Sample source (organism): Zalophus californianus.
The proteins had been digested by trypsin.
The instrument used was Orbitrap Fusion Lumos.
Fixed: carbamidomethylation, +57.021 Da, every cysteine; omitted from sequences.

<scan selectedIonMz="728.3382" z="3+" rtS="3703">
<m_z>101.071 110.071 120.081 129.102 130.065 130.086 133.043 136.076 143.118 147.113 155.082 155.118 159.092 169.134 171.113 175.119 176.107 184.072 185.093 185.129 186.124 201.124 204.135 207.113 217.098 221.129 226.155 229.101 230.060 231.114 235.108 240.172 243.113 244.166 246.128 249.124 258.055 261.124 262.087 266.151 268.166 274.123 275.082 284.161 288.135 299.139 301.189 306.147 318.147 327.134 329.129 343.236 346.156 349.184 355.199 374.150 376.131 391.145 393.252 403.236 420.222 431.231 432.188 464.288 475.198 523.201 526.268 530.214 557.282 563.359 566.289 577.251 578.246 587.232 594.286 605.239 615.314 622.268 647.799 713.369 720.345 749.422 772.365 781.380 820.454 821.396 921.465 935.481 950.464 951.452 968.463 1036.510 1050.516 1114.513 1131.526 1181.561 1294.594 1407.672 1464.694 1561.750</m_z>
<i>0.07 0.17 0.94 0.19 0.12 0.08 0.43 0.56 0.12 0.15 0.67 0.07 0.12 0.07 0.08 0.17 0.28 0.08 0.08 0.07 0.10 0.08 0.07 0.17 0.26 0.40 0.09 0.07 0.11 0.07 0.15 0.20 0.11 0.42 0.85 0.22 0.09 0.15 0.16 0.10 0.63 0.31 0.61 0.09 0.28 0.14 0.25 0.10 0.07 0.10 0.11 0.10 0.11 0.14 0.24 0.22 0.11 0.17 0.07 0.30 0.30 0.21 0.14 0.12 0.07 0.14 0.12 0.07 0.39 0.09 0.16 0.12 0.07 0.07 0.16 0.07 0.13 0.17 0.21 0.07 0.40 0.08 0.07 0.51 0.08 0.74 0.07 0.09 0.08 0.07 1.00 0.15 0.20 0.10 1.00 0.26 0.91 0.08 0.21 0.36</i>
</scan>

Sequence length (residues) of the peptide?
18 residues long.

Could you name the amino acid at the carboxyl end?
It is arginine (R).

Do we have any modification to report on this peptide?
No, none to report.

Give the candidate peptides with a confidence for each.
FTCNVPGIYYFTYHASSR - very strong, 99%

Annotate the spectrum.
175.119 [y1], 349.184 [y3], 420.222 [y4], 557.282 [y5], 720.345 [y6], 821.396 [y7], 968.463 [y8], 1131.526 [y9], 1294.594 [y10], 647.799 [y10²⁺], 1407.672 [y11], 1464.694 [y12], 1561.750 [y13], 781.380 [y13²⁺], 249.124 [b2], 523.201 [b4], 622.268 [b5], 231.114 [b2-H2O], 391.145 [b3-H2O], 605.239 [b5-NH3], 221.129 [a2], 143.118 [int(GI-CO)], 155.082 [int(PG)], 171.113 [int(GI)], 262.087 [int(TC)], 268.166 [int(PGI)], 275.082 [int(CN)], 299.139 [int(YY-CO)], 327.134 [int(YY)], 374.150 [int(CNV)], 376.131 [int(TCN)], 431.231 [int(PGIY)], 475.198 [int(TCNV)], 110.071 [immonium H], 120.081 [immonium F], 133.043 [immonium C(cam)], 136.076 [immonium Y]

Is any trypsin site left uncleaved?
Zero missed sites.

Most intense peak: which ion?
The ion at m/z 968.463 is y8, corresponding to the last 8 residues (FTYHASSR), charge 1+.